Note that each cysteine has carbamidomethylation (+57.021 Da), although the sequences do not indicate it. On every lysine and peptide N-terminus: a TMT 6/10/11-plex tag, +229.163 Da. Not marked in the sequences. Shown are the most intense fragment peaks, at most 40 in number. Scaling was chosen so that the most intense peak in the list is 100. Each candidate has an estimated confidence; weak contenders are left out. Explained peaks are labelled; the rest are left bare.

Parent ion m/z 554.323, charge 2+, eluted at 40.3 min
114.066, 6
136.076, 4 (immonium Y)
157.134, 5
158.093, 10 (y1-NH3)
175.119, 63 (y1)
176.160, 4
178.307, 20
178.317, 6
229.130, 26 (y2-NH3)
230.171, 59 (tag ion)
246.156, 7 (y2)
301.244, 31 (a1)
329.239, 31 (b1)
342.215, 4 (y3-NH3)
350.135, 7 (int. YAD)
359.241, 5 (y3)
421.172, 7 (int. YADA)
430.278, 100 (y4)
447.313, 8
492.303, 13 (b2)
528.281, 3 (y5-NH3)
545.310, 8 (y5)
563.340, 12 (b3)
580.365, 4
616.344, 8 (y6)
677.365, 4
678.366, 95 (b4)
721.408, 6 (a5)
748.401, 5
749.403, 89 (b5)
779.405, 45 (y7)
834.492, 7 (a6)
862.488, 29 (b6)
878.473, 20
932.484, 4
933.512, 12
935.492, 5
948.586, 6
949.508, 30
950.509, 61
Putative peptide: VYADAIAR
Probability correct: 99%
Chemical formula: C47[13C]4H83N12[15N]O14 | Theoretical neutral mass: 1106.6287 Da | Intensity explained: 77% | Bond coverage: 7 of 7 | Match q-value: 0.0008 | Residues whose order the peaks leave open: none

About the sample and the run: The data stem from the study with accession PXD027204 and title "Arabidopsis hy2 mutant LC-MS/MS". The sample was taken from Arabidopsis thaliana. Proteins were subjected to digestion with trypsin. Instrument: Orbitrap Fusion Lumos (fragmentation by HCD).